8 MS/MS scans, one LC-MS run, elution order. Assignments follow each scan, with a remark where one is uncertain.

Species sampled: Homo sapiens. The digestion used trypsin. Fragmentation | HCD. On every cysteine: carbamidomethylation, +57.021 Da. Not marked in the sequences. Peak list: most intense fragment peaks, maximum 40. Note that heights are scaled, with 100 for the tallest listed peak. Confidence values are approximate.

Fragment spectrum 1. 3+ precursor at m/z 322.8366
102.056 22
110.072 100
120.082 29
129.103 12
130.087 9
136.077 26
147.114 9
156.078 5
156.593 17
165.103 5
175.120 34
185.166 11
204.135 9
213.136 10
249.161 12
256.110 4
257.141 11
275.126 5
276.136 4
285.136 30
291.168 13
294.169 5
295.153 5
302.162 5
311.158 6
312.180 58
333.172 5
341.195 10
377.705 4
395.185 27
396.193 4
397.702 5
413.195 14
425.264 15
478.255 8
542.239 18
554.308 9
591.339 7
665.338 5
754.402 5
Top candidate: HFQELHR
Probability: 0.98
Elemental formula: C43H63N15O11 | Source protein: Phospholipase D2 (PLD2, O14939) | Neutral mass: 965.488 Da
Ions assigned: 175.120 is y1, 312.180 is y2, 156.593 is y2++, 425.264 is y3, 213.136 is y3++, 554.308 is y4, 285.136 is b2, 413.195 is b3, 542.239 is b4, 294.169 is y2-H2O, 295.153 is y2-NH3, 665.338 is y5-NH3, 333.172 is y5-NH3++, 395.185 is b3-H2O, 257.141 is a2, 276.136 is internal FQ, 102.056 is imm. E, 110.072 is imm. H, 120.082 is imm. F

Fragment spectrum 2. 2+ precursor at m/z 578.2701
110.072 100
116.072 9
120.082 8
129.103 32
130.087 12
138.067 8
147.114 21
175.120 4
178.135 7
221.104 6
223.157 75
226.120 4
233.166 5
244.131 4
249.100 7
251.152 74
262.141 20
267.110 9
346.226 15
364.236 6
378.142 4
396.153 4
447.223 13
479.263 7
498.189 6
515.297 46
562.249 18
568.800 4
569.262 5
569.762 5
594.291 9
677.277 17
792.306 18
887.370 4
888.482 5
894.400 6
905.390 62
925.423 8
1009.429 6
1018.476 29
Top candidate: HLLDDN(deam)GQDK
Probability: 0.98
Elemental formula: C47H74N14O20 | Source protein: Calpastatin (CAST, P20810) | Neutral mass: 1154.526 Da
Ions assigned: 147.114 is y1, 262.141 is y2, 447.223 is y4, 562.249 is y5, 677.277 is y6, 792.306 is y7, 905.390 is y8, 1018.476 is y9, 251.152 is b2, 364.236 is b3, 479.263 is b4, 594.291 is b5, 894.400 is b8, 1009.429 is b9, 129.103 is y1-H2O, 130.087 is y1-NH3, 244.131 is y2-H2O, 346.226 is b3-H2O, 223.157 is a2, 569.262 is precursor-H2O++, 569.762 is precursor-NH3++, 110.072 is imm. H

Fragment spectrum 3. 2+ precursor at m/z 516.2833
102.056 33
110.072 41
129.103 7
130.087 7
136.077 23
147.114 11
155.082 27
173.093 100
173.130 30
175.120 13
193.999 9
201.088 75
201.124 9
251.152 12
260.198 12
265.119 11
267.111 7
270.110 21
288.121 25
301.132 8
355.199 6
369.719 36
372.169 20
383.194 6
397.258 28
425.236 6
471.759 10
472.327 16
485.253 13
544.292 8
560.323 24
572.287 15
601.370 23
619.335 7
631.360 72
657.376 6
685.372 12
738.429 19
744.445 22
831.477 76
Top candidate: AQ(deam)SIAYHLK
Probability: 0.99
Elemental formula: C47H74N12O14 | Source protein: SPARC-like protein 1 (SPARCL1, Q14515) | Neutral mass: 1030.552 Da
Ions assigned: 147.114 is y1, 260.198 is y2, 397.258 is y3, 560.323 is y4, 631.360 is y5, 744.445 is y6, 831.477 is y7, 201.088 is b2, 288.121 is b3, 129.103 is y1-H2O, 130.087 is y1-NH3, 471.759 is y8-H2O++, 270.110 is b3-H2O, 383.194 is b4-H2O, 173.093 is a2, 173.130 is internal SI-CO, 201.124 is internal SI, 251.152 is internal HL, 301.132 is internal YH, 372.169 is internal AYH, 485.253 is internal IAYH, 110.072 is imm. H, 136.077 is imm. Y

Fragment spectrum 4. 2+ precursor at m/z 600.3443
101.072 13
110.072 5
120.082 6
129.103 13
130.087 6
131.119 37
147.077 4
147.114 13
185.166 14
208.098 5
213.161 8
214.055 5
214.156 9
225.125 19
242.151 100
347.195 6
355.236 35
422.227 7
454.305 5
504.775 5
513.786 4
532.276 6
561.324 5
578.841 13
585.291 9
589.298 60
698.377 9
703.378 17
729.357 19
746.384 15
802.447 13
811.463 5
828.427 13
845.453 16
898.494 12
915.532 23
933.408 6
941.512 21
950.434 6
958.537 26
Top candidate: LQLVR(cit)GGQAEK
Probability: 0.98
Elemental formula: C51H90N16O17 | Source protein: Phenylalanine--tRNA ligase alpha subunit (FARSA, Q9Y285) | Neutral mass: 1198.674 Da
Ions assigned: 147.114 is y1, 347.195 is y3, 532.276 is y5, 589.298 is y6, 746.384 is y7, 845.453 is y8, 958.537 is y9, 242.151 is b2, 355.236 is b3, 454.305 is b4, 129.103 is y1-H2O, 130.087 is y1-NH3, 729.357 is y7-NH3, 828.427 is y8-NH3, 941.512 is y9-NH3, 225.125 is b2-NH3, 214.156 is a2, 185.166 is internal LV-CO, 213.161 is internal LV, 101.072 is imm. Q

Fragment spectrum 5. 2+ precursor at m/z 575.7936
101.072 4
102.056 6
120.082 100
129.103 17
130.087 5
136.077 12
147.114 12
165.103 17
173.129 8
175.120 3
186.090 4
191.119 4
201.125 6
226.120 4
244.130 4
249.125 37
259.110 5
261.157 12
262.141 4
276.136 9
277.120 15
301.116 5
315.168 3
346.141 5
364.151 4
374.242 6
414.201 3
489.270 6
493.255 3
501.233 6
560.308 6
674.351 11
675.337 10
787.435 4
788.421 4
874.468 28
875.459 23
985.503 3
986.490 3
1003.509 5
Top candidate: FQ(deam)SLNADINK
Probability: 0.99
Elemental formula: C50H79N13O18 | Source protein: Leukocyte elastase inhibitor (SERPINB1, P30740) | Neutral mass: 1149.573 Da
Ions assigned: 147.114 is y1, 261.157 is y2, 374.242 is y3, 489.270 is y4, 560.308 is y5, 674.351 is y6, 787.435 is y7, 874.468 is y8, 1003.509 is y9, 277.120 is b2, 364.151 is b3, 129.103 is y1-H2O, 130.087 is y1-NH3, 244.130 is y2-NH3, 985.503 is y9-H2O, 986.490 is y9-NH3, 493.255 is y9-H2O++, 259.110 is b2-H2O, 346.141 is b3-H2O, 249.125 is a2, 173.129 is internal SL-CO, 186.090 is internal NA, 201.125 is internal SL, 301.116 is internal NAD, 315.168 is internal SLN, 414.201 is internal LNAD, 120.082 is imm. F

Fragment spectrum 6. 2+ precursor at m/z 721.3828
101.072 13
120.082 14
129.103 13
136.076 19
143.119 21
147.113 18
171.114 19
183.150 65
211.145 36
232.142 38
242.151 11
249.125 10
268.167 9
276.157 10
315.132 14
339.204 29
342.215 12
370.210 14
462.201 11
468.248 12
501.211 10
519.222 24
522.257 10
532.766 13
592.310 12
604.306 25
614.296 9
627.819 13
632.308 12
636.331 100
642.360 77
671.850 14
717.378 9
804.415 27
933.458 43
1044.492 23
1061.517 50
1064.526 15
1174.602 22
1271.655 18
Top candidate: VAPLQESIQAQ(deam)EK
Probability: 0.50
Runners-up: VAPLQESIQ(deam)AQEK, probability 0.50
Source protein: Envoplakin (EVPL, Q92817) | Neutral mass: 1440.751 Da
Ions assigned (first sequence): 147.113 is y1, 276.157 is y2, 717.378 is y6, 804.415 is y7, 933.458 is y8, 1061.517 is y9, 1174.602 is y10, 1271.655 is y11, 636.331 is y11++, 671.850 is y12++, 171.114 is b2, 268.167 is b3, 129.103 is y1-H2O, 1044.492 is y9-NH3, 522.257 is y9-H2O++, 627.819 is y11-NH3++, 143.119 is a2, 183.150 is internal PL-CO, 211.145 is internal PL, 242.151 is internal LQ, 339.204 is internal PLQ, 468.248 is internal PLQE, 101.072 is imm. Q

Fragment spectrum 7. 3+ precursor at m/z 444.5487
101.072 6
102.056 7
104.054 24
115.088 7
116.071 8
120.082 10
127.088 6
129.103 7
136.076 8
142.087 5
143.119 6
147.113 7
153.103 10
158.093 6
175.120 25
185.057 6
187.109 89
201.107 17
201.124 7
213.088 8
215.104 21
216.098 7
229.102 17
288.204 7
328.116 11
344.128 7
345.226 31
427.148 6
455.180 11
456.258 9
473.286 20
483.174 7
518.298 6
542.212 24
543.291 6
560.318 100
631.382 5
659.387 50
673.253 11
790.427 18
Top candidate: DVDDPMVSQGLR
Probability: 0.99
Elemental formula: C54H90N16O21S | Source protein: Alpha-2-macroglobulin-like protein 1 (A2ML1, A8K2U0) | Neutral mass: 1330.624 Da
Ions assigned: 175.120 is y1, 288.204 is y2, 345.226 is y3, 473.286 is y4, 560.318 is y5, 659.387 is y6, 790.427 is y7, 215.104 is b2, 542.212 is b5, 673.253 is b6, 158.093 is y1-NH3, 456.258 is y4-NH3, 543.291 is y5-NH3, 427.148 is b4-H2O, 187.109 is a2, 201.107 is internal PM-CO, 213.088 is internal DP, 216.098 is internal SQ, 229.102 is internal PM, 328.116 is internal DDP, 344.128 is internal DPM, 101.072 is imm. Q, 104.054 is imm. M

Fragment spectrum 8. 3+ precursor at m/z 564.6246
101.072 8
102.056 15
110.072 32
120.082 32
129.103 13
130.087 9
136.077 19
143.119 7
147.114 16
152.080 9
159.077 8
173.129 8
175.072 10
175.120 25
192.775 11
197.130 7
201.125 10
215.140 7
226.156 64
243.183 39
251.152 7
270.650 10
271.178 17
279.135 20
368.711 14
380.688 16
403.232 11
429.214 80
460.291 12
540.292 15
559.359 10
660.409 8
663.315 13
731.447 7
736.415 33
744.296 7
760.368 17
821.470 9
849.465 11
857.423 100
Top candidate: DSQQ(deam)FHLVPVHLDR
Probability: 0.55
Runners-up: DSQ(deam)QFHLVPVHLDR, probability 0.35
Source protein: Ribonuclease 7 (RNASE7, Q9H1E1) | Neutral mass: 1690.852 Da
Ions assigned (first sequence): 175.120 is y1, 403.232 is y3, 540.292 is y4, 270.650 is y4++, 736.415 is y6, 368.711 is y6++, 744.296 is b6, 175.072 is a2, 101.072 is imm. Q, 110.072 is imm. H, 120.082 is imm. F